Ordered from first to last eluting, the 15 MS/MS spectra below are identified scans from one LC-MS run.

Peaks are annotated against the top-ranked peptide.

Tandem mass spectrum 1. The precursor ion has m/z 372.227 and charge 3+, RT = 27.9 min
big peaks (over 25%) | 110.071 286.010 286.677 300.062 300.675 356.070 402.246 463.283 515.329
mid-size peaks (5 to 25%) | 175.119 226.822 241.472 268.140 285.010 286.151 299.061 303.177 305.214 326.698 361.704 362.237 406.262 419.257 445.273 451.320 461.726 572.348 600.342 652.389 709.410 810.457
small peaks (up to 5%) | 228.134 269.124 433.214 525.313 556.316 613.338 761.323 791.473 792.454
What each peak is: 175.119 y1, 303.177 y2, 402.246 y3, 515.329 y4, 652.389 y5, 326.698 y5(2+), 709.410 y6, 406.262 b1, 463.283 b2, 600.342 b3, 300.675 b3(2+), 286.151 y2-NH3, 445.273 b2-H2O, 572.348 a3, 228.134 internal-VQ, 110.071 H immonium, 305.214 cleaved tag
Top candidate: [+304.2071]-TGHLVQR (confidence 99%)
Intensity explained: 65% | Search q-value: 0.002

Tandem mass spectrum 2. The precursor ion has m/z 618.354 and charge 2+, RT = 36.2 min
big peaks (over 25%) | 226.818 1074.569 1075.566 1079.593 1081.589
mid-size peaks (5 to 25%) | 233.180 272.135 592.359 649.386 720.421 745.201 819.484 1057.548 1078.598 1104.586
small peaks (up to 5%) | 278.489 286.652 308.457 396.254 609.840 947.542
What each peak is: 592.359 b3, 649.386 b4, 720.421 b5, 819.484 b6, 947.542 b7, 272.135 y2-NH3, 609.840 prec-NH3(2+)
Top candidate: [+304.2071]-SSLGAVQNR (confidence 90%)
Intensity explained: 13% | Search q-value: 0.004

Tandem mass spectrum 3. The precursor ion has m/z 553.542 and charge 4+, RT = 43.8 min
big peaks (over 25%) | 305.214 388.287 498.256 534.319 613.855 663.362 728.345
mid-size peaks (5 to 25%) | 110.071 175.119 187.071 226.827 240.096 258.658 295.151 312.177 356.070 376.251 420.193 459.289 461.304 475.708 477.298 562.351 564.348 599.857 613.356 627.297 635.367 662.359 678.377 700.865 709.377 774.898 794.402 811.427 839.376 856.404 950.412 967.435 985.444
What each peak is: 175.119 y1, 312.177 y2, 498.256 y3, 627.297 y4, 728.345 y5, 856.404 y6, 985.444 y7, 709.377 y8(2+), 774.898 y9(2+), 376.251 b1, 477.298 b2, 534.319 b3, 663.362 b4, 794.402 b5, 613.855 b6(2+), 678.377 b7(2+), 295.151 y2-NH3, 839.376 y6-NH3, 420.193 y6-NH3(2+), 967.435 y7-H2O, 700.865 y8-NH3(2+), 459.289 b2-H2O, 635.367 a4, 187.071 internal-GE, 562.351 internal-K[+304.2071]E, 564.348 internal-MK[+304.2071], 110.071 H immonium, 305.214 cleaved tag
Top candidate: [+304.2071]-ATGEMK[+304.2071]EQTEWHR (confidence 99%)
Intensity explained: 83% | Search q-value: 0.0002

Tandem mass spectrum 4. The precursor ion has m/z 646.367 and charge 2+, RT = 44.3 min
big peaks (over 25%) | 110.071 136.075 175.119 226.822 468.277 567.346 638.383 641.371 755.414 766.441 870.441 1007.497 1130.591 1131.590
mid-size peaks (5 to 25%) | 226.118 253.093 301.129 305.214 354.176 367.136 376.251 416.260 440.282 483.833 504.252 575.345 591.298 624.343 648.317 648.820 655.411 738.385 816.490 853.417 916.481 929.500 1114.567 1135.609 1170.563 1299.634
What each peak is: 175.119 y1, 916.481 y9, 376.251 b1, 575.345 b3, 816.490 b6, 305.214 cleaved tag
Top candidate: [+304.2071]-AAQALGVSDR (confidence 90%)
Intensity explained: 7% | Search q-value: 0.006
Probably mixed in: [+304.2071]-YVAQYHDNPQQLR [z=3] - 416.260 y3, 567.346 b2, 638.383 b3, 641.371 y5, 755.414 y6, 766.441 b4, 870.441 y7, 929.500 b5, 1007.497 y8, 1170.563 y9

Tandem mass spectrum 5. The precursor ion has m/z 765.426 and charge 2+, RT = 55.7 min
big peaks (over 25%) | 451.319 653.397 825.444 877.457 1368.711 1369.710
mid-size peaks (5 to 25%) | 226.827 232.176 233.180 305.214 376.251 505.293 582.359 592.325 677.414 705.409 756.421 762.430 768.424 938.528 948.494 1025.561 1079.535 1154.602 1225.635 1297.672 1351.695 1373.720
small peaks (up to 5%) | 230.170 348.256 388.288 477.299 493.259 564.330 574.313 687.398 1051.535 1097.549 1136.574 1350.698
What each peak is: 451.319 y1, 582.359 y2, 653.397 y3, 768.424 y4, 825.444 y5, 938.528 y6, 1025.561 y7, 1154.602 y8, 376.251 b1, 505.293 b2, 592.325 b3, 705.409 b4, 762.430 b5, 877.457 b6, 948.494 b7, 1079.535 b8, 574.313 b3-H2O, 687.398 b4-H2O, 348.256 a1, 477.299 a2, 564.330 a3, 677.414 a4, 1051.535 a8, 756.421 prec-H2O(2+), 305.214 cleaved tag
Top candidate: [+304.2071]-AESIGDAMK[+304.2071] (confidence 99%)
Intensity explained: 59% | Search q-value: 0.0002

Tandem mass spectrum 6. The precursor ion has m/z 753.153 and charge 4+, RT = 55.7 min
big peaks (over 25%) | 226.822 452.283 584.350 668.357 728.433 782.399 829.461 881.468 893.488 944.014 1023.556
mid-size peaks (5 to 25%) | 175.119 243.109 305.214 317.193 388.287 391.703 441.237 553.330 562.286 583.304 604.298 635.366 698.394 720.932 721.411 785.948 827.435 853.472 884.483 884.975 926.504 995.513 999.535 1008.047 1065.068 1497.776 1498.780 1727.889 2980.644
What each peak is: 175.119 y1, 317.193 y3, 584.350 y6, 698.394 y7, 827.435 y8, 926.504 y9, 1023.556 y10, 728.433 y11(2+), 785.948 y12(2+), 829.461 y13(2+), 893.488 y14(2+), 944.014 y15(2+), 1008.047 y16(2+), 1065.068 y17(2+), 452.283 b1, 553.330 b2, 668.357 b3, 782.399 b4, 881.468 b5, 995.513 b6, 884.483 y14-H2O(2+), 884.975 y14-NH3(2+), 999.535 y16-NH3(2+), 853.472 a5, 243.109 internal-NQ, 635.366 internal-SDK[+304.2071], 305.214 cleaved tag
Top candidate: [+304.2071]-FTDNVNQTQSDK[+304.2071]PVENPGIAAR (confidence 99%)
Intensity explained: 82% | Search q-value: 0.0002

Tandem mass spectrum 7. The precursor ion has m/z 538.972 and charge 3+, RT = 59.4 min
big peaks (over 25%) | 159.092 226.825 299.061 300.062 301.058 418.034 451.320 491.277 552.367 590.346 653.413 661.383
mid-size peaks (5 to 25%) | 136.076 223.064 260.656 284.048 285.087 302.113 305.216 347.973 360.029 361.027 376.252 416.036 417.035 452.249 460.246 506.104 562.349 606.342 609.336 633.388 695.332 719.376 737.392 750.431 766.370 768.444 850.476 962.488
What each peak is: 451.320 y1, 552.367 y2, 653.413 y3, 768.444 y4, 376.252 b1, 491.277 b2, 590.346 b3, 661.383 b4, 962.488 b6, 750.431 y4-H2O, 562.349 a3, 633.388 a4, 302.113 internal-WD, 159.092 W immonium, 305.216 cleaved tag
Top candidate: [+304.2071]-ADVAWDTTK[+304.2071] (confidence 99%)
Intensity explained: 56% | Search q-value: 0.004

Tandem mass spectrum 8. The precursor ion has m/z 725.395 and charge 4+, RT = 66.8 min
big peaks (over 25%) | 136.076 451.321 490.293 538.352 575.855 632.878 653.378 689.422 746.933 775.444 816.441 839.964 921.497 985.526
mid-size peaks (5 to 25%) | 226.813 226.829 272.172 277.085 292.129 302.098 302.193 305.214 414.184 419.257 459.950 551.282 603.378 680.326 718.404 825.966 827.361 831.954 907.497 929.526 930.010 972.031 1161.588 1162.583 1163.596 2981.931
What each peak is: 451.321 y1, 538.352 y2, 653.378 y3, 816.441 y4, 929.526 y5, 419.257 b1, 490.293 b2, 603.378 b3, 718.404 b4, 575.855 b5(2+), 632.878 b6(2+), 689.422 b7(2+), 746.933 b8(2+), 775.444 b9(2+), 839.964 b10(2+), 921.497 b11(2+), 985.526 b12(2+), 292.129 internal-YQ, 302.098 internal-DGE, 136.076 Y immonium, 305.214 cleaved tag
Top candidate: [+304.2071]-NAIDK[+304.2071]NLDGEYQLYDSK[+304.2071] (confidence 99%)
Intensity explained: 76% | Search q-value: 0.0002

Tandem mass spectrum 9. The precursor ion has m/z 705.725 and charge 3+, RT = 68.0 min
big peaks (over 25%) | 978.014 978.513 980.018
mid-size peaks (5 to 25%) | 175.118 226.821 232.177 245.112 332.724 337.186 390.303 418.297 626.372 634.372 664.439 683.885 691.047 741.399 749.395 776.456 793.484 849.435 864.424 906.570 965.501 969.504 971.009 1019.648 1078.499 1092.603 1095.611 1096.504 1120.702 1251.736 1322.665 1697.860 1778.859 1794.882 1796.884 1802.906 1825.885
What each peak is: 175.118 y1, 664.439 y3, 332.724 y3(2+), 793.484 y4, 906.570 y5, 1019.648 y6, 1120.702 y7, 1251.736 y8, 626.372 y8(2+), 683.885 y9(2+), 741.399 y10(2+), 1697.860 y12, 849.435 y12(2+), 418.297 b1, 634.372 b3, 749.395 b4, 864.424 b5, 1096.504 b7, 776.456 y4-NH3, 1078.499 b7-H2O, 390.303 a1
Top candidate: [+304.2071]-LTDDDMTIIEGK[+304.2071]R (confidence 99%)
Intensity explained: 34% | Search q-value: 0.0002

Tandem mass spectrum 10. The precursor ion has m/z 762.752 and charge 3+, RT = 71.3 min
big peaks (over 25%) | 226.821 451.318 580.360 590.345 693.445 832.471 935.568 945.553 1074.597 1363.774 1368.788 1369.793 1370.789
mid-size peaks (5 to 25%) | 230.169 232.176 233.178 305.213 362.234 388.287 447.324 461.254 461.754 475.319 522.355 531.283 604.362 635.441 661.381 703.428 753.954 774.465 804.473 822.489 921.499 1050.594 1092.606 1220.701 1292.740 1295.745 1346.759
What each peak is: 451.318 y1, 522.355 y2, 635.441 y3, 362.234 b1, 604.362 b3, 661.381 b4, 774.465 b5, 921.499 b6, 305.213 cleaved tag
Top candidate: [+304.2071]-GELGIM[+15.9949]GTELNSELAK[+304.2071] (confidence 98%)
Intensity explained: 18% | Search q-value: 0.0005
Probably mixed in: [+304.2071]-GIDLELEK[+304.2071] [z=2] - 475.319 b2, 580.360 y2, 590.345 b3, 693.445 y3, 703.428 b4, 822.489 y4, 832.471 b5, 935.568 y5, 945.553 b6, 1050.594 y6, 1074.597 b7

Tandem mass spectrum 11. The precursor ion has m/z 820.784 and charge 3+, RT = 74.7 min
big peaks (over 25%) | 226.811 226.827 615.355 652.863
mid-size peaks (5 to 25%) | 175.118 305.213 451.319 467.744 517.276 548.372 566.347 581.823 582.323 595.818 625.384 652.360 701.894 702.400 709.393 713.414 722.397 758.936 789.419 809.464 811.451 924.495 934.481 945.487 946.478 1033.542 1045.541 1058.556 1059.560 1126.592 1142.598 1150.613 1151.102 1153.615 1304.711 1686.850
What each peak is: 175.118 y1, 615.355 y6, 1058.556 y10, 595.818 b8(2+), 652.360 b9(2+), 701.894 b10(2+), 305.213 cleaved tag, 1059.560 y10 iso1
Top candidate: [+304.2071]-LDRDSEGLLVLTNDGALQAR (confidence 90%)
Intensity explained: 20% | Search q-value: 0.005

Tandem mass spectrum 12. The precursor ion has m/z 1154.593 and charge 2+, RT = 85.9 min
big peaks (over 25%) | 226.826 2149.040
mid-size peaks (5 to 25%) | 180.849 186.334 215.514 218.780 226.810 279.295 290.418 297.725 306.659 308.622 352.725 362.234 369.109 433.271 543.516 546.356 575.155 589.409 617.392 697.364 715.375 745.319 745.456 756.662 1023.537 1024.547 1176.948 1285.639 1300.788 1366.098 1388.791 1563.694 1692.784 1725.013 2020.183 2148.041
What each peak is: 715.375 y5, 1285.639 y10, 362.234 b1, 433.271 b2, 546.356 b3, 617.392 b4, 745.456 b5, 1023.537 b7, 697.364 y5-H2O, 1024.547 b7 iso1
Top candidate: [+304.2071]-GALAQYDEQLAEYYLTR (confidence 90%)
Intensity explained: 23% | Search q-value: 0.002

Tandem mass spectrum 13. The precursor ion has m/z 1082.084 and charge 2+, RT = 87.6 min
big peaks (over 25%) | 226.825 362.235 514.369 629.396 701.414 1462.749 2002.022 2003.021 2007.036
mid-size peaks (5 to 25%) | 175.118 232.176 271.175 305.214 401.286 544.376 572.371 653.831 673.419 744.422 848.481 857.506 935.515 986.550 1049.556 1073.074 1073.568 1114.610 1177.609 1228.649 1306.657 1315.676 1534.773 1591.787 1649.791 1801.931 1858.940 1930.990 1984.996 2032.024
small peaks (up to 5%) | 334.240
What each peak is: 175.118 y1, 401.286 y3, 514.369 y4, 629.396 y5, 744.422 y6, 857.506 y7, 986.550 y8, 1114.610 y9, 1228.649 y10, 1315.676 y11, 1462.749 y12, 1591.787 y13, 1801.931 y15, 362.235 b1, 572.371 b3, 701.414 b4, 848.481 b5, 935.515 b6, 1049.556 b7, 1177.609 b8, 1306.657 b9, 1534.773 b11, 1649.791 b12, 271.175 y2-NH3, 1858.940 b14-NH3, 334.240 a1, 544.376 a3, 673.419 a4, 1073.074 prec-H2O(2+), 1073.568 prec-NH3(2+), 305.214 cleaved tag
Top candidate: [+304.2071]-GPIEFSNQELDDLIIR (confidence 99%)
Intensity explained: 68% | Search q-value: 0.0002

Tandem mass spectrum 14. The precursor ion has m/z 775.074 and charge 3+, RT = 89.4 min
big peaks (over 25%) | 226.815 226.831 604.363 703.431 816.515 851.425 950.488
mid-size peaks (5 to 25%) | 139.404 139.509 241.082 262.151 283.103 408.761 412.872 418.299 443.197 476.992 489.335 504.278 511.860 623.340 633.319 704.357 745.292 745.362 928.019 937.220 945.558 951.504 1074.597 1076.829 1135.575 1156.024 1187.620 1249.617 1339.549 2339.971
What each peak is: 262.151 y2, 504.278 y4, 633.319 y5, 704.357 y6, 851.425 y7, 950.488 y8, 1135.575 y10, 1249.617 y11, 418.299 b1, 489.335 b2, 604.363 b3, 703.431 b4, 816.515 b5, 945.558 b6, 1074.597 b7
Top candidate: [+304.2071]-LADVIEENGQVFAELESR (confidence 99%)
Intensity explained: 61% | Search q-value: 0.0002

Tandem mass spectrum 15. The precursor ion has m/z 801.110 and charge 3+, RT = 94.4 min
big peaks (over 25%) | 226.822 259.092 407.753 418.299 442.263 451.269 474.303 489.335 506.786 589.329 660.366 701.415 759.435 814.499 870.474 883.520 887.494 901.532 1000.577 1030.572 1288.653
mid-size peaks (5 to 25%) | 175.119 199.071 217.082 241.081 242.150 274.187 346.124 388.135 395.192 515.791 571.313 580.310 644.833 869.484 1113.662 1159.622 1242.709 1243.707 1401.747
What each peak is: 175.119 y1, 274.187 y2, 474.303 y4, 589.329 y5, 660.366 y6, 759.435 y7, 887.494 y8, 1000.577 y9, 1113.662 y10, 1242.709 y11, 418.299 b1, 489.335 b2, 701.415 b4, 814.499 b5, 901.532 b6, 1030.572 b7, 1159.622 b8, 1288.653 b9, 1401.747 b10, 869.484 y8-H2O, 870.474 y8-NH3, 883.520 b6-H2O, 199.071 internal-SE-H2O, 217.082 internal-SE, 241.081 internal-EE-H2O, 242.150 internal-IQ, 259.092 internal-EE, 346.124 internal-SEE, 388.135 internal-EEE, 1243.707 y11 iso1
Top candidate: [+304.2071]-IAPDLSEEELIQVADSLVR (confidence 99%)
Intensity explained: 78% | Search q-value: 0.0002

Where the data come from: Peptides were generated by digestion with trypsin. MS/MS acquired on Orbitrap Fusion Lumos.